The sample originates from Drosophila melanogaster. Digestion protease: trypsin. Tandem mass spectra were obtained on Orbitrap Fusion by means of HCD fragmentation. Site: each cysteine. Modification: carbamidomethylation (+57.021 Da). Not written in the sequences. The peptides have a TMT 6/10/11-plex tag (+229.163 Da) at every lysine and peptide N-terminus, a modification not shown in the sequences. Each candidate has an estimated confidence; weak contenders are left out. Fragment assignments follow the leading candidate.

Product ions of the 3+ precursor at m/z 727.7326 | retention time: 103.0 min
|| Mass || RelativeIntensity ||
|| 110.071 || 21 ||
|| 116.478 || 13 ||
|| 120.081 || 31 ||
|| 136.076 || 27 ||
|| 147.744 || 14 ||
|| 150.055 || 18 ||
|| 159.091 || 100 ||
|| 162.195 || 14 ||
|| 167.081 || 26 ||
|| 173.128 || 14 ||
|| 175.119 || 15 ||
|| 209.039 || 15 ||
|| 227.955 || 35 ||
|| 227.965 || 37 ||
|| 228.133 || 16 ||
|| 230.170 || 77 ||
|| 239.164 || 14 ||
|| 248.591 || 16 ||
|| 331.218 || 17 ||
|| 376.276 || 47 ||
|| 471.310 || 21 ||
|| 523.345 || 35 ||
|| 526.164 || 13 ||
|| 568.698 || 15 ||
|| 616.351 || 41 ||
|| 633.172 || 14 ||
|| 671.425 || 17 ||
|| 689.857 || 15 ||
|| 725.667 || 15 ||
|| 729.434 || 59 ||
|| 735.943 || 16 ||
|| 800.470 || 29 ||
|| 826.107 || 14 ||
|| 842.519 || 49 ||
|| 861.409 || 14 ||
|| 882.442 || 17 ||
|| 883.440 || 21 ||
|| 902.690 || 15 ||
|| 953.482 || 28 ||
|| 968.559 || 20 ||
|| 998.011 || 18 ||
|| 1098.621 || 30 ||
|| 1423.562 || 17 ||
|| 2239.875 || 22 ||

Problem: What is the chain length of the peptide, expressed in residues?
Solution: The peptide is 15 residues long.

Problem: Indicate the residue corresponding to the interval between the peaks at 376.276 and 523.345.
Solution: It works out to 147.069, which fits phenylalanine (F) (residue mass 147.068).

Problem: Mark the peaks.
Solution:
| m/z | ion |
|---|---|
| 376.28 | y1 |
| 523.35 | y2 |
| 882.44 | y5 |
| 953.48 | y6 |
| 331.22 | b1 |
| 616.35 | b4 |
| 729.43 | b5 |
| 842.52 | b6 |
| 120.08 | imm F |
| 159.09 | imm W |
| 230.17 | tag ion |

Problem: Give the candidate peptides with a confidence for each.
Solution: TPTSILWSIADDEFK (confidence 99%)

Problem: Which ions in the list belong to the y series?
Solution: y1, y2, y5 and y6.

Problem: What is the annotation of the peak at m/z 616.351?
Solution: mz=616.351; ion=b4; description=the first 4 residues (TPTS), charge 1+

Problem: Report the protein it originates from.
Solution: Protein mahjong (mahj, Q9W2F2), residues 1218 to 1232.

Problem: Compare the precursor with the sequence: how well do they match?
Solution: The error is -0.5 ppm relative to the theoretical m/z of 727.7330.